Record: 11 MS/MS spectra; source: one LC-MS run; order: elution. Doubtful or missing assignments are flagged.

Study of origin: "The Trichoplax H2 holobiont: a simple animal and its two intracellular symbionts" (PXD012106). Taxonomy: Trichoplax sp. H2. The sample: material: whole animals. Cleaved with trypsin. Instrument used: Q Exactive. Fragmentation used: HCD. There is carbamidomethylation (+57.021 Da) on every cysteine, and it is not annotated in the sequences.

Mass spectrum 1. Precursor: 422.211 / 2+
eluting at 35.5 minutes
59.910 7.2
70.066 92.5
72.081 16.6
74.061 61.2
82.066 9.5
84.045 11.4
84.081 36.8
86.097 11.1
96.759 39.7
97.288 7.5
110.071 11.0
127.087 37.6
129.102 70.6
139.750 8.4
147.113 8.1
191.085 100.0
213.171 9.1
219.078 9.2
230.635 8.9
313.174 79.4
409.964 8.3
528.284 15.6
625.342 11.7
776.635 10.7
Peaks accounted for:
mz,ion
70.066,imm(P)
191.085,a2
219.078,b2
313.174,y6^2+
528.284,y5
625.342,y6
Matches:
* M[Oxidation]APPNAAR, probability 0.90

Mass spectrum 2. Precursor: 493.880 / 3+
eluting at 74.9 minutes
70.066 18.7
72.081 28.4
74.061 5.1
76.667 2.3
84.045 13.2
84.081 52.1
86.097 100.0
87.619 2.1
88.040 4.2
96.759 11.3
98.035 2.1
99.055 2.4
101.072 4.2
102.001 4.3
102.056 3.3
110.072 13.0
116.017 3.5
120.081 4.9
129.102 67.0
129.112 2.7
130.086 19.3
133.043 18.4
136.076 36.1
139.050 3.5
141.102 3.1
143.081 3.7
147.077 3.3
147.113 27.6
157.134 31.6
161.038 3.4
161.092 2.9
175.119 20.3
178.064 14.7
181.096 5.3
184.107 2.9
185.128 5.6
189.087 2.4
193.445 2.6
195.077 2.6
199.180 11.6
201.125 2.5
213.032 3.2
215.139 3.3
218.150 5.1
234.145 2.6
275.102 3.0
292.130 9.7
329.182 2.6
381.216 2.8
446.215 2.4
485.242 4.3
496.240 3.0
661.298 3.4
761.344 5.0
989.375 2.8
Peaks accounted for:
mz,ion
72.081,imm(V)
74.061,y1^2+
84.081,imm(K-NH3)
88.040,imm(D)
129.102,y1-H2O
130.086,y1-NH3
133.043,a1
136.076,imm(Y)
147.113,y1
201.125,y2-NH3
218.150,y2
381.216,y3
496.240,y4
Matches:
* CCGVDTYKDYAK, probability 0.90

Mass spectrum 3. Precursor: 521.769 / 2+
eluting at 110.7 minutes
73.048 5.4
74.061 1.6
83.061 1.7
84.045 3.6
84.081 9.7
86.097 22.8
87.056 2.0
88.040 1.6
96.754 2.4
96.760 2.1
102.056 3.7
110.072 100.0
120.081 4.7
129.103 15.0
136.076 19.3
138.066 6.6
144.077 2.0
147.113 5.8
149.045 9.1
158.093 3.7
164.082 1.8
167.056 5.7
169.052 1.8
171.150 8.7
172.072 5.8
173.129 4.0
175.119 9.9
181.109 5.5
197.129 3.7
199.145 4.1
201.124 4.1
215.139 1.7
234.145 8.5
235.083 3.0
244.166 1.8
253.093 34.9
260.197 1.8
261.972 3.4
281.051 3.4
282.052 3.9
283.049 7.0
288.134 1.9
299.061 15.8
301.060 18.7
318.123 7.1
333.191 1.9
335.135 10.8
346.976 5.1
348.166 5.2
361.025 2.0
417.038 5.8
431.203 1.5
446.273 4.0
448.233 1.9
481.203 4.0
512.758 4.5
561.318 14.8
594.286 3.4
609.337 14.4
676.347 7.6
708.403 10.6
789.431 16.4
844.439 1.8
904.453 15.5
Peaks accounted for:
mz,ion
74.061,imm(T)
86.097,imm(L/I)
87.056,a1
136.076,imm(Y)
144.077,a2
158.093,y1-NH3
172.072,b2
175.119,y1
333.191,y3
335.135,b3
446.273,y4
609.337,y5
708.403,y6
Matches:
* NGYVYITGR, probability 0.99
Likely also present: HDLDLICR (2+), giving b2 253.093, y3 448.233, b4 481.203, y4 561.318, b5 594.286, y5 676.347, y6 789.431, y7 904.453

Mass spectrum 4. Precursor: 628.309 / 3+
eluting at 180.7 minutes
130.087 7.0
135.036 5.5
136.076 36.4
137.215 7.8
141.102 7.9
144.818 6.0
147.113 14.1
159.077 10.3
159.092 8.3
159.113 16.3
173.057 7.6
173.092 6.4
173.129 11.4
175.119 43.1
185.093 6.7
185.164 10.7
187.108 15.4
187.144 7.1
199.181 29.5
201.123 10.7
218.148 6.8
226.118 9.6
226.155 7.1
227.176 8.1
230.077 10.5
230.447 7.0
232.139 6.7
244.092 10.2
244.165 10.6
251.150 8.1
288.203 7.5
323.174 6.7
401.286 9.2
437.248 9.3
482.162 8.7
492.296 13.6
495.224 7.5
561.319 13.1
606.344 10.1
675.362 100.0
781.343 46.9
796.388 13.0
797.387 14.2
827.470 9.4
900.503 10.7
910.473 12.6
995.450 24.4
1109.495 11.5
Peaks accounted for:
mz,ion
159.113,a2
175.119,y1
187.108,b2
199.181,int. LI-CO
227.176,int. LI
230.077,int. ND
251.150,int. LH
288.203,y2
401.286,y3
437.248,b4
482.162,int. HNDD
561.319,y4
675.362,y5
781.343,b7
995.450,b9
1109.495,b10
Matches:
* SVLHNDDVDNVNCLIR, probability 0.99

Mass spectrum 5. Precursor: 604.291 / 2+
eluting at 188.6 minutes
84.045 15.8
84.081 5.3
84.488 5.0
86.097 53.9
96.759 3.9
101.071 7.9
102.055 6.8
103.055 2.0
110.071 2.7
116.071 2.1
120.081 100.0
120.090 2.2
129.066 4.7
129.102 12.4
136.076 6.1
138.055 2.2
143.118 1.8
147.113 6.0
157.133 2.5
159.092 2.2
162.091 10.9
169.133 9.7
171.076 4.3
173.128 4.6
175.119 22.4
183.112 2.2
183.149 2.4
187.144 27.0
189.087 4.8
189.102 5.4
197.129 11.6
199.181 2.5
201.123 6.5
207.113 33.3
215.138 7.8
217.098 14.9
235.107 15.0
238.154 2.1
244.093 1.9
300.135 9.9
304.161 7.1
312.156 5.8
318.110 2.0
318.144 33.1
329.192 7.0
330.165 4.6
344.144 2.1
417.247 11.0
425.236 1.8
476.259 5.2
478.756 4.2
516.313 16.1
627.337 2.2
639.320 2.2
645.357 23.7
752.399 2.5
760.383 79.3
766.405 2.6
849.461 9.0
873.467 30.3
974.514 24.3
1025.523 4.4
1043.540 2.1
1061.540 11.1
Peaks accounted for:
mz,ion
86.097,imm(L/I)
101.071,a2
120.081,imm(F)
129.066,b2
136.076,imm(Y)
175.119,y1
244.093,b3
329.192,y3
425.236,y7^2+
476.259,y4
639.320,y5
752.399,y6
849.461,y7
Matches:
* GADDPLYFPGR, probability 0.99
Likely also present: FSTIDEVIER (2+), giving b2 235.107, y2 304.161, y3 417.247, y4 516.313, y5 645.357, y6 760.383, y7 873.467, y8 974.514, y9 1061.540

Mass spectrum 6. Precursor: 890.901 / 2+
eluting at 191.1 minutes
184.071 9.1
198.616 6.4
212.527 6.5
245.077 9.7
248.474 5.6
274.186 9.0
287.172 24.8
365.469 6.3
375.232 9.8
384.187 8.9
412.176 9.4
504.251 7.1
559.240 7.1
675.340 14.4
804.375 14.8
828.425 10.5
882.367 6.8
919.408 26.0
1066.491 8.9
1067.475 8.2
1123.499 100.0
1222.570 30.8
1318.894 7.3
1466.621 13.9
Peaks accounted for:
mz,ion
184.071,b3-H2O
245.077,int. DE
274.186,y2
375.232,y3
412.176,b5-H2O
559.240,b6
675.340,y6
804.375,y7
919.408,y8
1066.491,y9
1123.499,y10
1222.570,y11
1466.621,y13
Matches:
* GSGLDEVGFDEANDTVR, probability 0.99

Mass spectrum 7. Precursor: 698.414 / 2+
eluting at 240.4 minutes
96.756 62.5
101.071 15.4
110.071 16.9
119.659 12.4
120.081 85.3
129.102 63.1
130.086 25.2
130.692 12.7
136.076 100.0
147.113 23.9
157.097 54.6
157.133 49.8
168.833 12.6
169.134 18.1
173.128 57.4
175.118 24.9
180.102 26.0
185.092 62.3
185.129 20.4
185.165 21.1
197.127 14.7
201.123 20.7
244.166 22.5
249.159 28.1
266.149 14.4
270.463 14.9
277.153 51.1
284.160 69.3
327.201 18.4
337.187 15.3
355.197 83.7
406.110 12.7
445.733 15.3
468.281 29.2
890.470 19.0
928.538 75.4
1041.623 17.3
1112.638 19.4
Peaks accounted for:
mz,ion
101.071,imm(Q)
129.102,y1-H2O
130.086,y1-NH3
147.113,y1
157.097,a2
185.092,b2
201.123,y2-NH3
266.149,b3-H2O
284.160,b3
327.201,a4
337.187,b4-H2O
355.197,b4
468.281,b5
928.538,y9
1041.623,y10
Matches:
* SPVAIVQIDAIAAK, probability 0.90

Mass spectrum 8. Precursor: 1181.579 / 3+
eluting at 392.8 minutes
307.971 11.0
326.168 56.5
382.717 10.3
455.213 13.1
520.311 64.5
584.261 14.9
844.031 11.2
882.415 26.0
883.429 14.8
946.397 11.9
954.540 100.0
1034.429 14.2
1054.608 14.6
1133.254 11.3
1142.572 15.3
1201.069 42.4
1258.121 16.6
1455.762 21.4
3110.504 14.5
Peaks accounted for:
mz,ion
326.168,int. PLD
455.213,int. PLDE
520.311,y4
954.540,y8
1142.572,b10
1201.069,y22^2+
1455.762,y12
Matches:
* FLPLDEEANLPSGSTDMGNVSWEVPSIHPLYK, probability 0.60
* other, probability 0.40

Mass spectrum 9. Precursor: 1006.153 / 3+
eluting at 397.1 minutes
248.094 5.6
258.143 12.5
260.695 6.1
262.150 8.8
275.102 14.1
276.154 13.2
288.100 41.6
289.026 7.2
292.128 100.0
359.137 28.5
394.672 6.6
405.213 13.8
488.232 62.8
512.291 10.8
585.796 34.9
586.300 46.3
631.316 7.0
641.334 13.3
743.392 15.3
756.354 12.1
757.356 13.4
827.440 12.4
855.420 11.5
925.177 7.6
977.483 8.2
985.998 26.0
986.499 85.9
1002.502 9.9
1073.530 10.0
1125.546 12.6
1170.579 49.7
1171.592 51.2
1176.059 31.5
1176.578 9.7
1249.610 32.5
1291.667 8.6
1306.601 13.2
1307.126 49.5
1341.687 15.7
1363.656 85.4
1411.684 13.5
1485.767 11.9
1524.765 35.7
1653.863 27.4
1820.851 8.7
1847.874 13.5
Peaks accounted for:
mz,ion
262.150,y2
275.102,b2-NH3
292.128,b2
405.213,b3
512.291,y4
585.796,y10^2+
586.300,y10^2+ 13C
631.316,int. PVRYD
641.334,y5
756.354,y6
855.420,y7
977.483,y17-NH3^2+
985.998,y17^2+
1002.502,y8
1073.530,y9
1170.579,y10
1171.592,y10 13C
1306.601,y22^2+
Matches:
* YQLDFTYDPVRYDGLPAFVDELHSR, probability 0.90

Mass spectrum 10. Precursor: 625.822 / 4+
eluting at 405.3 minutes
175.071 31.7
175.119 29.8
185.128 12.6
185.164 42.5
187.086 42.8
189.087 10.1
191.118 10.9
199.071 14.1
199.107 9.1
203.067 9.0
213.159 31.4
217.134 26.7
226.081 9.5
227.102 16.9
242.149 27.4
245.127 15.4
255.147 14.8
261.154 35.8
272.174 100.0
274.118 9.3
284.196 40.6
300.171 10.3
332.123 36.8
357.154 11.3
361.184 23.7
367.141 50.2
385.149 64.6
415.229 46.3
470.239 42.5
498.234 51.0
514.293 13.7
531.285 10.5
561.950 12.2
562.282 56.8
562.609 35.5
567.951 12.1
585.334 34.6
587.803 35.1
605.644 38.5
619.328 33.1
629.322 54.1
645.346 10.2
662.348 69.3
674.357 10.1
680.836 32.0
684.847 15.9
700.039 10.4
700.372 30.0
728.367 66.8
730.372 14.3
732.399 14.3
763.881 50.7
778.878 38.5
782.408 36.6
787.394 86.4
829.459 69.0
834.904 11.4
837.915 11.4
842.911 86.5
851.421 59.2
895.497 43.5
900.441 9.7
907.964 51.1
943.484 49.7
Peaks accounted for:
mz,ion
189.087,a2
199.071,b2-H2O
261.154,y2
284.196,int. IVA
385.149,b3-H2O
498.234,b4-H2O
567.951,y14^3+
587.803,y9^2+
605.644,y15^3+
629.322,y16^3+
662.348,y17^3+
680.836,y11^2+
700.039,y18^3+
730.372,y12^2+
778.878,y13-NH3^2+
787.394,y13^2+
842.911,y14-NH3^2+
851.421,y14^2+
907.964,y15^2+
943.484,y16^2+
Matches:
* ESWIVAIQNVADKLREEEENK, probability 0.99

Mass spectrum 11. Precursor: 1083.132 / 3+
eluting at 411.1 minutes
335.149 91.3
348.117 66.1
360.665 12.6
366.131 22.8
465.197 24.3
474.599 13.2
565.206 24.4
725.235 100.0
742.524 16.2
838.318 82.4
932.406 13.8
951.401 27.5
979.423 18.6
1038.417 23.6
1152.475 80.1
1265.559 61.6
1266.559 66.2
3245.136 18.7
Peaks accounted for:
mz,ion
335.149,y2
348.117,b3-H2O
366.131,b3
465.197,b4
565.206,y4
725.235,y5
838.318,y6
951.401,y7
1152.475,y9
1265.559,y10
1266.559,y10 13C
Matches:
* DSYVWNNVIIDDDCCIINSLLCDDCR, probability 0.90